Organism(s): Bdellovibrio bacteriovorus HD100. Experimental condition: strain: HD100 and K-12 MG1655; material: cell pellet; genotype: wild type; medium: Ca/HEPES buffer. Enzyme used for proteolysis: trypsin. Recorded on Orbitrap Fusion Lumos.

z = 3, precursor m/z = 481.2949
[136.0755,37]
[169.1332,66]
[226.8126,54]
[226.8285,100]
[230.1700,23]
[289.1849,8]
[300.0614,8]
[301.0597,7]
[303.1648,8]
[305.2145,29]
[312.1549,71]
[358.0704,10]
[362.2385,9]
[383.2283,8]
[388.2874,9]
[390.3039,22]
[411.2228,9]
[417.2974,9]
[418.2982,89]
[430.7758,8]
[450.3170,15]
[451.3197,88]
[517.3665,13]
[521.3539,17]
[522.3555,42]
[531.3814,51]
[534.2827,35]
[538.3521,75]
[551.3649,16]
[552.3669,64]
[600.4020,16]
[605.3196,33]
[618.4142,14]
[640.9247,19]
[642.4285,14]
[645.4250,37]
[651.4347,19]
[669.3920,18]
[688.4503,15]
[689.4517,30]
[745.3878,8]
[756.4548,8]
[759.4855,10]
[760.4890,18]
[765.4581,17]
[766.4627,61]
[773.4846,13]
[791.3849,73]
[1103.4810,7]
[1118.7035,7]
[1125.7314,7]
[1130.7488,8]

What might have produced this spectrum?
{"[TMTpro]-LINQMSK[TMTpro]": 0.99}

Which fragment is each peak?
305.2145 [whole tag], 390.3039 [a1], 418.2982 [b1], 451.3197 [y1], 531.3814 [b2], 538.3521 [y2], 645.4250 [b3], 669.3920 [y3], 756.4548 [b4-NH3], 773.4846 [b4]

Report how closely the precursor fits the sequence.
We calculate m/z 481.2946, so the error is +0.6 ppm.

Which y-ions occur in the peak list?
y1, y2 and y3.

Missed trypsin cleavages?
No.

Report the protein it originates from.
Flagellar motor switch protein FliG (B9G79_02455, A0A1Z3N547), residues 47 to 53 (other genes whose proteins hold it: 2).